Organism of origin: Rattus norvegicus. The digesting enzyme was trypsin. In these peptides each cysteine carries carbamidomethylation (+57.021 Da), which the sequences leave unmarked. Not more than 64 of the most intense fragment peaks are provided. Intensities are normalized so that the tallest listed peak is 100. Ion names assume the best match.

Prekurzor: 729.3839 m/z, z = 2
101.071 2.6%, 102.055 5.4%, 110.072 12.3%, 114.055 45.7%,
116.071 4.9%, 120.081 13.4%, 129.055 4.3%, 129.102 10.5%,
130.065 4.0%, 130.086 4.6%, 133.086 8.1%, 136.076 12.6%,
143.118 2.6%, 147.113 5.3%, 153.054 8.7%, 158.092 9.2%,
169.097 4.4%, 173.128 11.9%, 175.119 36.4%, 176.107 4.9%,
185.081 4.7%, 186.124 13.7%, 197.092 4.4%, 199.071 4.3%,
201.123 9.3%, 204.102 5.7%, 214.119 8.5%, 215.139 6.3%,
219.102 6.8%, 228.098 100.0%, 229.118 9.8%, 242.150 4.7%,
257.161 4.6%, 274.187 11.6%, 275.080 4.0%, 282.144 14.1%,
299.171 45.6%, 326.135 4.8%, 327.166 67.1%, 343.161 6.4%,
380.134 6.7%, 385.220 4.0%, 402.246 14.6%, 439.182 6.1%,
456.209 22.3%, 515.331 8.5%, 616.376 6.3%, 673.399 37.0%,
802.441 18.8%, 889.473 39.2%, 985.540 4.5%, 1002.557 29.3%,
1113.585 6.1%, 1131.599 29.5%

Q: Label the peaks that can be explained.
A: 175.119 y1, 274.187 y2, 402.246 y3, 515.331 y4, 616.376 y5, 673.399 y6, 802.441 y7, 889.473 y8, 1002.557 y9, 1131.599 y10, 114.055 b1, 228.098 b2, 327.166 b3, 456.209 b4, 158.092 y1-17, 257.161 y2-17, 385.220 y3-17, 985.540 y9-17, 1113.585 y10-18, 439.182 b4-17, 299.171 a3, 173.128 internal LS-28, 186.124 internal NV-28, 201.123 internal LS, 214.119 internal NV, 215.139 internal TI, 229.118 internal VE, 242.150 internal IQ, 343.161 internal NVE, 101.071 Q immonium, 102.055 E immonium

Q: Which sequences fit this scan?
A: [+42.0106]-ANVELSEGTIQVR
Estimated confidence: 99%

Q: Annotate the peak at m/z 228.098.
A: At m/z 228.098: b2, corresponding to the first 2 residues (AN), charge 1+.

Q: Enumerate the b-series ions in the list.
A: b1, b2, b3 and b4.

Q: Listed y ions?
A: y1, y2, y3, y4, y5, y6, y7, y8, y9 and y10.